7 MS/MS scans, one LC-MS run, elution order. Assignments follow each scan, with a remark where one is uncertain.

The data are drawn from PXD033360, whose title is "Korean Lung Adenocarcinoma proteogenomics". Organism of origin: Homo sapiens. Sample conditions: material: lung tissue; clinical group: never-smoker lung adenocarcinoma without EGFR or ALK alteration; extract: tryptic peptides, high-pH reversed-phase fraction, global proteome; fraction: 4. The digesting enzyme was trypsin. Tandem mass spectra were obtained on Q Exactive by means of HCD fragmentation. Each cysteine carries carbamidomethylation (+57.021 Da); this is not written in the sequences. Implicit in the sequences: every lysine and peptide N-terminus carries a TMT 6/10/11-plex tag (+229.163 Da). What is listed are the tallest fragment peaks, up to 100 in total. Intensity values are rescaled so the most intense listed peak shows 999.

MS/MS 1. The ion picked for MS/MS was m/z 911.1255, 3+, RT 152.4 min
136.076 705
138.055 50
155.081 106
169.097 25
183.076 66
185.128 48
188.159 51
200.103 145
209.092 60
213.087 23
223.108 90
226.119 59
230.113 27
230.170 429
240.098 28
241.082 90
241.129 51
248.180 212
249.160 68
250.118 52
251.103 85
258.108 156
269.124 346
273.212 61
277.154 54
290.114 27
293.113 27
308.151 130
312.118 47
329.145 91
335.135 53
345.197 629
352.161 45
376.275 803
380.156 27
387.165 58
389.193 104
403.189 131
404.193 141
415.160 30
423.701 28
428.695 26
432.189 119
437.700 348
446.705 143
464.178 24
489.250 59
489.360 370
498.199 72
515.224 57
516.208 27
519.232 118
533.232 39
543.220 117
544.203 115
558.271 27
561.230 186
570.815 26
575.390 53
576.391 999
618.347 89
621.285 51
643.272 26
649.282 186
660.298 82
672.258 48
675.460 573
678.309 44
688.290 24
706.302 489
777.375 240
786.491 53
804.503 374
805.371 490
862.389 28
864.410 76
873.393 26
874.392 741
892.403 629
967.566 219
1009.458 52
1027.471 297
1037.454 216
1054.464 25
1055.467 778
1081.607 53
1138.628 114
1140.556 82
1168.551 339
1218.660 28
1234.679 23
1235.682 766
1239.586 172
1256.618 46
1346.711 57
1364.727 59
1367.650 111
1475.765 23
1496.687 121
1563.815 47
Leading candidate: N[+0.9840]GSCGVSYIAQEPGNYEVSIK (confident)
Monoisotopic mass: 2730.3576 Da
Mass error: -1.1 ppm
Measured neutral mass: 2730.355 Da
Assignments: imm. Y (136.08), int. PG (155.08), int. IA (185.13), int. AQ (200.10), int. SY-CO (223.11), int. QE-CO (230.11), cleaved tag (230.17), int. QE-H2O (240.10), int. YI-CO (249.16), int. SY (251.10), int. QE (258.11), int. PGN (269.12), int. YI (277.15), int. YE (293.11), int. AQE (329.15), int. GNY (335.14), b1 (345.20), y1 (376.28), int. PGNY (432.19), int. GNYE (464.18), b3 (489.25), y2 (489.36), int. PGNYE (561.23), y3 (576.39), y9^2 (618.35), a4 (621.29), b4 (649.28), int. PGNYEV (660.30), y4 (675.46), a5 (678.31), b5-H2O (688.29), b5 (706.30), a6 (777.38), y5-H2O (786.49), y5 (804.50), b6 (805.37), a7 (864.41), b7-H2O (874.39), b7 (892.40), y6 (967.57), a8 (1027.47), b8-H2O (1037.45), b8 (1055.47), y7 (1081.61), y8 (1138.63), a9 (1140.56), b9 (1168.55), y9-NH3 (1218.66), y9 (1235.68), b10 (1239.59), y10-H2O (1346.71), y10 (1364.73), b11 (1367.65), y11-NH3 (1475.77), b12 (1496.69), y12 (1563.82)

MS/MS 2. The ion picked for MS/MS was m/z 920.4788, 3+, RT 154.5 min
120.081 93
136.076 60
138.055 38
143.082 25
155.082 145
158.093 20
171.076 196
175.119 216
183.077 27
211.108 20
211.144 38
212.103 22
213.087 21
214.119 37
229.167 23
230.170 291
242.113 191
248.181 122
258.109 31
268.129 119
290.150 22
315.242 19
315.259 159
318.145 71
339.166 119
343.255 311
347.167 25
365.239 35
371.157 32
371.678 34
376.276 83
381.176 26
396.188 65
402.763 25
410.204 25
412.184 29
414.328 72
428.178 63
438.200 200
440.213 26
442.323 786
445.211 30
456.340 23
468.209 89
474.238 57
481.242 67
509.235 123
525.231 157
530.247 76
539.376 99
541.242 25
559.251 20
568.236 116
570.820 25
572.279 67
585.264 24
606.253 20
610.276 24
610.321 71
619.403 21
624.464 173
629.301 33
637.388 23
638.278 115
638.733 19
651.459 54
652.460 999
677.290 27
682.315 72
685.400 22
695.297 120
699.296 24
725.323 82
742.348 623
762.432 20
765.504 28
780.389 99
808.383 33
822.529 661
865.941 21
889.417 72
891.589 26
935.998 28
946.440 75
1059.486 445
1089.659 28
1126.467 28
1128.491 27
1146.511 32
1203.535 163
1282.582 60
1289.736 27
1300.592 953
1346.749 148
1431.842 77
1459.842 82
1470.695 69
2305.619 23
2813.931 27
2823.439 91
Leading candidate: IVPLP[+15.9949]GPP[+15.9949]GAEGLPGSP[+15.9949]GFP[+15.9949]GPQGDR (leaning)
Measured neutral mass: 2758.415 Da
Assignments: imm. F (120.08), int. P[+15.9949]G-CO (143.08), int. GP (155.08), y1-NH3 (158.09), int. P[+15.9949]G (171.08), y1 (175.12), int. PP[+15.9949] (211.11), int. PL (211.14), cleaved tag (230.17), int. P[+15.9949]GA (242.11), int. GAE (258.11), int. P[+15.9949]GP (268.13), y2 (290.15), a1 (315.26), int. P[+15.9949]GF (318.15), int. PP[+15.9949]GA (339.17), b1 (343.26), y3 (347.17), int. P[+15.9949]GAE (371.16), y7^2 (371.68), int. P[+15.9949]GPP[+15.9949] (381.18), int. P[+15.9949]GPQ (396.19), int. PGSP[+15.9949]G (412.18), a2 (414.33), int. P[+15.9949]GAEG (428.18), int. P[+15.9949]GPP[+15.9949]G (438.20), b2 (442.32), y8^2 (445.21), int. PP[+15.9949]GAE (468.21), int. P[+15.9949]GPP[+15.9949]GA (509.24), int. PP[+15.9949]GAEG (525.23), y10^2 (530.25), b3 (539.38), int. PGSP[+15.9949]GF (559.25), int. P[+15.9949]GPQGD (568.24), y5 (572.28), int. P[+15.9949]GFP[+15.9949]GP (585.26), a4 (624.46), y6 (629.30), b4 (652.46), y7-NH3 (725.32), y7 (742.35), b5 (765.50), b6 (822.53), y8 (889.42), y9 (946.44), y10 (1059.49), b9 (1089.66), y11 (1146.51), y12 (1203.54), y13-H2O (1282.58), b11 (1289.74), y13 (1300.59), b12 (1346.75), a13 (1431.84), b13 (1459.84), y15 (1470.70)

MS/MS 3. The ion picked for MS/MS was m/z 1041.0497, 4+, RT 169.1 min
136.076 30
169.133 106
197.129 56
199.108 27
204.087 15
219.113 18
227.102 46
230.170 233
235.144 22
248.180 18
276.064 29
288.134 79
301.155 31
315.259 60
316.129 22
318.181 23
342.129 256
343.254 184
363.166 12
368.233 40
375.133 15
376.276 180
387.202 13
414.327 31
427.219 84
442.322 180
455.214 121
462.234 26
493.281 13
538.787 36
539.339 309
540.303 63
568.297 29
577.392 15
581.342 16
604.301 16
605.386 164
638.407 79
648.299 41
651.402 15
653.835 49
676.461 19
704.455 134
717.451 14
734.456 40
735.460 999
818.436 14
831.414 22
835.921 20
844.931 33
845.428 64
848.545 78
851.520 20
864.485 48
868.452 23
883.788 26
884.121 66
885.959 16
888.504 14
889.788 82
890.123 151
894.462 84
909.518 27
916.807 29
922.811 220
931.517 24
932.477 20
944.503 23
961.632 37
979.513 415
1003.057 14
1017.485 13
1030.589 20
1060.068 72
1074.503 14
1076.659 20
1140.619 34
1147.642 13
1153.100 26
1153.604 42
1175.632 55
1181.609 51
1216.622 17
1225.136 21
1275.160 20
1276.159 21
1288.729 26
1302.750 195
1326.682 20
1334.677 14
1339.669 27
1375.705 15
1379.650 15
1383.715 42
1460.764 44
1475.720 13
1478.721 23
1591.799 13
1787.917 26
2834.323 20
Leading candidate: LVYVCDPVLGDKWDGEGSM[+15.9949]YVPEDLLPVYK at M+1 (confident)
Monoisotopic mass: 4159.1506 Da
Measured neutral mass: 4160.170 Da (M+1 peak)
Assignments: imm. Y (136.08), int. PV-CO (169.13), int. PV (197.13), int. PE-CO (199.11), int. PE (227.10), cleaved tag (230.17), int. CD (276.06), a1 (315.26), int. PED (342.13), b1 (343.25), y4^2 (368.23), int. VCD (375.13), y1 (376.28), a2 (414.33), b2 (442.32), int. PEDL (455.21), y2 (539.34), int. PEDLL (568.30), a3 (577.39), b3 (605.39), y3 (638.41), a4 (676.46), b4 (704.46), y4-H2O (717.45), y4 (735.46), y5 (848.55), b5 (864.49), b12^2 (909.52), y6 (961.63), b6 (979.51), b14^2 (1060.07), y7 (1076.66), a8 (1147.64), b16^2 (1153.10), b16^2+i (1153.60), b8 (1175.63), b17^2 (1181.61), b18-NH3^2 (1216.62), b18^2 (1225.14), b9 (1288.73), y9 (1302.75), b11 (1460.76)

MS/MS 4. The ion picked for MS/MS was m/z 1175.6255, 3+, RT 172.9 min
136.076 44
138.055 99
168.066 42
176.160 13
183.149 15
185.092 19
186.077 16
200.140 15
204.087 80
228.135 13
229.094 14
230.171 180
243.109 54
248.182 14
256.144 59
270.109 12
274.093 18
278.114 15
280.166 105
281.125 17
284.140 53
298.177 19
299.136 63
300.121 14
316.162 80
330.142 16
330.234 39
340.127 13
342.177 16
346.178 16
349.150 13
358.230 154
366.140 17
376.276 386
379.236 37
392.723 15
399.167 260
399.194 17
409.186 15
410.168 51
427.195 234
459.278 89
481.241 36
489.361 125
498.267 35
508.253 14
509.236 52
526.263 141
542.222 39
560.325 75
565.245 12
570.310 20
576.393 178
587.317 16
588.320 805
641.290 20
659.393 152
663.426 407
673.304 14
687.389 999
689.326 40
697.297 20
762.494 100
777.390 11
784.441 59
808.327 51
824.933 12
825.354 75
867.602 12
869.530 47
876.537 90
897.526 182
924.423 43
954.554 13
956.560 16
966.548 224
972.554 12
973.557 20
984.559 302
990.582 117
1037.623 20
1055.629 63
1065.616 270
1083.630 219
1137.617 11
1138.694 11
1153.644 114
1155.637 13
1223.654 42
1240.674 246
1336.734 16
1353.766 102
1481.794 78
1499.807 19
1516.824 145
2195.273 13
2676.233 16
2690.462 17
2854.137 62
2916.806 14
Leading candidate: QTEVPLSVPWDPSNQVYLSYNNVSSLK at M+2 (confident)
Monoisotopic mass: 3521.8448 Da
Measured neutral mass: 3523.855 Da (M+2 peak)
Assignments: imm. Y (136.08), int. PS (185.09), int. QV-CO (200.14), int. QV (228.14), int. NN (229.09), cleaved tag (230.17), int. NQ (243.11), int. PW-CO (256.14), int. YN (278.11), int. PLS-H2O (280.17), int. PSN-H2O (281.13), int. PW (284.14), int. PLS (298.18), int. PSN (299.14), int. DPS (300.12), int. SNQ (330.14), a1 (330.23), int. NQV (342.18), b1 (358.23), y1 (376.28), int. PWD (399.17), int. PSNQ (427.20), b2 (459.28), y2 (489.36), int. PSNQV (526.26), a3 (560.33), b3-H2O (570.31), y3 (576.39), b3 (588.32), a4 (659.39), y4 (663.43), b4 (687.39), int. PSNQVY (689.33), int. PWDPSN (697.30), y5 (762.49), b5 (784.44), a6 (869.53), y6 (876.54), b6 (897.53), a7 (956.56), b7-H2O (966.55), y7-NH3 (973.56), b7 (984.56), y7 (990.58), a8 (1055.63), b8-H2O (1065.62), b8 (1083.63), y8 (1153.64), y9-NH3 (1223.65), y9 (1240.67), y10-NH3 (1336.73), y10 (1353.77), b11 (1481.79), y11-NH3 (1499.81), y11 (1516.82)

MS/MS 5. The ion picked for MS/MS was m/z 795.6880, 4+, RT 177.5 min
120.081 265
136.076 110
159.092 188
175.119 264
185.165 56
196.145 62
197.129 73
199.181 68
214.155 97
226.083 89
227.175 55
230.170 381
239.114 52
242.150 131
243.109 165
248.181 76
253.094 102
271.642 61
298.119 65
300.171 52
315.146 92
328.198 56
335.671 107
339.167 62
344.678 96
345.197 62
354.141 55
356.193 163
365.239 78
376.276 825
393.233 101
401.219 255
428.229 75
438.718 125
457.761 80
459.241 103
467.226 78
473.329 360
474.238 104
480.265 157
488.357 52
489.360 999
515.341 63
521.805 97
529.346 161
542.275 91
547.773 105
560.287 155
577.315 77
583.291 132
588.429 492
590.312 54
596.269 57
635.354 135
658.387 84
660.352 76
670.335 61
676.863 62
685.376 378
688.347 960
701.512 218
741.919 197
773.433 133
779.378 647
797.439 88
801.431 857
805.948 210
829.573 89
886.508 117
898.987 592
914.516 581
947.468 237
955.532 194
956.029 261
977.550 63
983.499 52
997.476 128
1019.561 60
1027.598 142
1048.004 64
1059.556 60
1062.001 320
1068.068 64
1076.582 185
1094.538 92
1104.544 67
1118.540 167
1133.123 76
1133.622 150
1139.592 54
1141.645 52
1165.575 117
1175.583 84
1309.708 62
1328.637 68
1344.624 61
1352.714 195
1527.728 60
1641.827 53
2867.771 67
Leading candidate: DNTQLLINQLWQLPTERVEEAIVAR at M+1 (confident)
Monoisotopic mass: 3177.7349 Da
Measured neutral mass: 3178.723 Da (M+1 peak)
Assignments: imm. W (159.09), y1 (175.12), cleaved tag (230.17), y3-NH3 (328.20), b1 (345.20), int. INQ (356.19), int. QLW (428.23), b2 (459.24), y9^2 (521.81), y5 (529.35), b3-H2O (542.28), b3 (560.29), y10-H2O^2 (577.32), y6 (658.39), a4 (660.35), b4-H2O (670.34), y12-NH3^2 (676.86), y12^2 (685.38), b4 (688.35), y13^2 (741.92), a5 (773.43), y14-NH3^2 (797.44), b5 (801.43), y14^2 (805.95), y8 (886.51), y15^2 (898.99), b6 (914.52), y16^2 (955.53), y16^2+i (956.03), y17^2 (1019.56), b7 (1027.60), y18-NH3^2 (1068.07), y18^2 (1076.58), y19^2 (1133.12), y19^2+i (1133.62), b8 (1141.65), y12-NH3 (1352.71)

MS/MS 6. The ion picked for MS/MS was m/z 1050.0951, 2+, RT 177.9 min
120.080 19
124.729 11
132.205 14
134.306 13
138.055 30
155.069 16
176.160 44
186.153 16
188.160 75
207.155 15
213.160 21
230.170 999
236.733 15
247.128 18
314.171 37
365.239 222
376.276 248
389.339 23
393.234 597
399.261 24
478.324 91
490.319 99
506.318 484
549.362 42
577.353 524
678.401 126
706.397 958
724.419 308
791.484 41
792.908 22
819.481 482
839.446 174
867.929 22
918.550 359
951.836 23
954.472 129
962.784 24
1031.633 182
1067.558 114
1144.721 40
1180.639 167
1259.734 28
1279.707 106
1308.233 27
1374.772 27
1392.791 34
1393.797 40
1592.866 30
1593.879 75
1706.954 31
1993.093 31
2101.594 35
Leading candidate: YLAEIVLIDDFSNK at M+1 (confident)
Monoisotopic mass: 2097.1764 Da
Measured neutral mass: 2098.176 Da (M+1 peak)
Assignments: imm. F (120.08), int. IV (213.16), cleaved tag (230.17), int. LAE (314.17), a1 (365.24), y1 (376.28), b1 (393.23), a2 (478.32), y2 (490.32), b2 (506.32), a3 (549.36), b3 (577.35), a4 (678.40), b4 (706.40), y4 (724.42), a5 (791.48), b5 (819.48), y5 (839.45), b6 (918.55), y6 (954.47), b7 (1031.63), y7 (1067.56), b8 (1144.72), y8 (1180.64), b9 (1259.73), y9 (1279.71), b10 (1374.77), y10 (1392.79), y10+i (1393.80), y12 (1592.87), y12+i (1593.88)

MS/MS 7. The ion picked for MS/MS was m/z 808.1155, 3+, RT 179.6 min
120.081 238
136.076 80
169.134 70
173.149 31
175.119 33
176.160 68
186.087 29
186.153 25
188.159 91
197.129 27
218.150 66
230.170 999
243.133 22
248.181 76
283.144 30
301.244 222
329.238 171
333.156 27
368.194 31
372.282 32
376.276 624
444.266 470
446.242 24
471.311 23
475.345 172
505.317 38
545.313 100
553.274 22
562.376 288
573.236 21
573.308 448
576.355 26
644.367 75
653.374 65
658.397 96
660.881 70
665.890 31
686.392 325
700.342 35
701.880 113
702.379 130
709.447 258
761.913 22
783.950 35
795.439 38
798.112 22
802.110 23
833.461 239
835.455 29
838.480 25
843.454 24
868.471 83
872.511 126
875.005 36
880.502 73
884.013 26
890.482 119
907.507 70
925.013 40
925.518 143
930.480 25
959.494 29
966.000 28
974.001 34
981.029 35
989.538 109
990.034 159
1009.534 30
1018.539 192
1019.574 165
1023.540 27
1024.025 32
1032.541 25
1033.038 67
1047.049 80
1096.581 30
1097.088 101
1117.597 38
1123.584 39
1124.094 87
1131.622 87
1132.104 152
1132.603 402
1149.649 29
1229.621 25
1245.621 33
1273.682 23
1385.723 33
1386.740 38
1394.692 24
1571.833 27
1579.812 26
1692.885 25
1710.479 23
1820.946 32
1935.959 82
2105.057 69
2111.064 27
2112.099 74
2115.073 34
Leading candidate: VDEIFGQLRDFYFSVK at M+1 (confident)
Monoisotopic mass: 2420.3146 Da
Measured neutral mass: 2421.325 Da (M+1 peak)
Assignments: imm. F (120.08), imm. Y (136.08), int. GQ (186.09), cleaved tag (230.17), int. EI (243.13), a1 (301.24), b1 (329.24), int. FGQ (333.16), y1 (376.28), b2 (444.27), int. IFGQ (446.24), y2 (475.35), a3 (545.31), y3 (562.38), int. DFYF (573.24), b3 (573.31), b9^2 (644.37), a4 (658.40), b4 (686.39), b10^2 (701.88), b10^2+i (702.38), y4 (709.45), precursor-NH3^3 (802.11), b5 (833.46), y12^2 (868.47), y5 (872.51), b6 (890.48), y13^2 (925.01), y13^2+i (925.52), b13^2 (930.48), b14^2 (974.00), y14-NH3^2 (981.03), y14^2 (989.54), y14^2+i (990.03), b7 (1018.54), y6 (1019.57), b15^2 (1023.54), y15^2 (1047.05), b8 (1131.62), y8-NH3 (1273.68), b10-NH3 (1385.72), y11-NH3 (1571.83)